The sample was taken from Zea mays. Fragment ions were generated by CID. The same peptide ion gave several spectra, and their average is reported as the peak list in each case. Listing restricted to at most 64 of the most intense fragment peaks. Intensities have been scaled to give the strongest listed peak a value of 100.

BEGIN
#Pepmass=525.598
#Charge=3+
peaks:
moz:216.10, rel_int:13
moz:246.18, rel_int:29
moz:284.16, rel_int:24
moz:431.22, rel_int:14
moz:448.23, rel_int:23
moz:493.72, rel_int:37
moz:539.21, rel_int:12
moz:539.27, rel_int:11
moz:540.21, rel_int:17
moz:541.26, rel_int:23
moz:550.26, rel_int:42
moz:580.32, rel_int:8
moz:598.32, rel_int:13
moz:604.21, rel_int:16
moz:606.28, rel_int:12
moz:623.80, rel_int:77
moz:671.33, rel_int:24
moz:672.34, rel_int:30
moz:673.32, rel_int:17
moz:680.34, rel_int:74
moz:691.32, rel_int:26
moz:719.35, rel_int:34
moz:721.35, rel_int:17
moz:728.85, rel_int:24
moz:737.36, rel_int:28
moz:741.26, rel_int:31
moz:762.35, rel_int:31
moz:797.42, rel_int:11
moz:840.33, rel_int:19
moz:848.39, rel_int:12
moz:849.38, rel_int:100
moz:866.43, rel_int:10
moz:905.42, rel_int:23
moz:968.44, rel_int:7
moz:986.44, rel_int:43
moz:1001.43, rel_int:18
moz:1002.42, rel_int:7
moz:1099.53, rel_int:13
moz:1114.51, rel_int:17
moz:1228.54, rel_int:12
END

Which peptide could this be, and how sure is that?
TNIFLHSAQDSDVK
Posterior probability: 99%

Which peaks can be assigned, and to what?
b2+ (216.10), y2+ (246.18), y4+ (448.23), y9++ (493.72), y10-H2O++ (541.26), y10++ (550.26), y11++ (623.80), y12-H2O++ (671.33), y12++ (680.34), y6+ (691.32), y13-NH3++ (728.85), y13++ (737.36), y7+ (762.35), y8+ (849.38), b8-H2O+ (866.43), y9+ (986.44), y10+ (1099.53)

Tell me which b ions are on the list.
b2.